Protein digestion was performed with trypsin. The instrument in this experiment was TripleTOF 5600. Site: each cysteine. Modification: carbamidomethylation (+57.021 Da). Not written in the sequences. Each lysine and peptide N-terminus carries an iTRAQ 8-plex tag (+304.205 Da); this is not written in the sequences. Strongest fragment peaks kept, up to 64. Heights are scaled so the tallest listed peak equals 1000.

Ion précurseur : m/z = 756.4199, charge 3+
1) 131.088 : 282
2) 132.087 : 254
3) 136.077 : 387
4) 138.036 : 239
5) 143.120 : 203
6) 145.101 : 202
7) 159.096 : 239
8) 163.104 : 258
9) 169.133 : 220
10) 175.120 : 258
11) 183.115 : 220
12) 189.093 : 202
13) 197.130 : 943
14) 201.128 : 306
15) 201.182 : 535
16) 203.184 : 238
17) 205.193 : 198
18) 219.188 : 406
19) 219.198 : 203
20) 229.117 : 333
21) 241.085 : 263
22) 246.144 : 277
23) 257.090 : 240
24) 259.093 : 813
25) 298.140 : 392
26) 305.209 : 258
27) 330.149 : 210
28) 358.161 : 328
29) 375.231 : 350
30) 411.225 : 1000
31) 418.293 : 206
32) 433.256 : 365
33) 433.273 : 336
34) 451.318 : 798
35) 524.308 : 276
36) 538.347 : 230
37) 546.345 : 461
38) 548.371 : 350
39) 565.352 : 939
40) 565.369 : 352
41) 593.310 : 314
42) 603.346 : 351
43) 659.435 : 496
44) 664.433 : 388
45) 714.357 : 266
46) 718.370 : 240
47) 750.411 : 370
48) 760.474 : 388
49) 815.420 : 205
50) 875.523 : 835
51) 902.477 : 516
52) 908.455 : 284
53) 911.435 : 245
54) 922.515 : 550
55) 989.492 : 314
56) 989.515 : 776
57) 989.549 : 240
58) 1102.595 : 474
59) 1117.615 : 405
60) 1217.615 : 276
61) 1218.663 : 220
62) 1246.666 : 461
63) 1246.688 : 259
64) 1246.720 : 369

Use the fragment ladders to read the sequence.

Precursor neutral mass is 2266.238 Da (m/z 756.4199, charge state 3+).

Series: y; read from: C-terminus; start: water plus a proton (19.018):
y1 451.318: +432.300 = K(+304.21)
y2 565.369: +114.051 = N
y3 664.433: +99.064 = V
y5 922.515: +258.082 = tentatively E + E
Last y ion to whole peptide (MH+): 1344.73 = residues not identified by this step

b ladder as read from the N-terminus, with a proton (1.007) as the base:
b1 433.273: +432.266 = Q with the terminal +304.21
b2 546.345: +113.072 = L/I
b3 659.435: +113.090 = L/I
b4 760.474: +101.039 = T
b ion 1246.688: +486.214 = residues not identified by this step

b 1246.688 plus y 922.515 differs from the neutral mass plus two protons by 99.05 = V

So far the sequence reads QLLT{486.214}V{258.082}VNK, with masses in place of the unread parts. Mass does not tell L from I, so L stands for either.

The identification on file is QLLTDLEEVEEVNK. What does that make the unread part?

486.214 Da is DLEE, whose residues add up to 486.196.
258.082 Da is EE, whose residues add up to 258.085.
Peptide mass: 2266.252 Da (calculated).

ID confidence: 99%
Assignments:
358.161: internal DLE
433.273: b1
451.318: y1
546.345: b2
565.369: y2
659.435: b3
664.433: y3
750.411: prec-H2O 3+
760.474: b4
875.523: b5
922.515: y5
1246.688: b8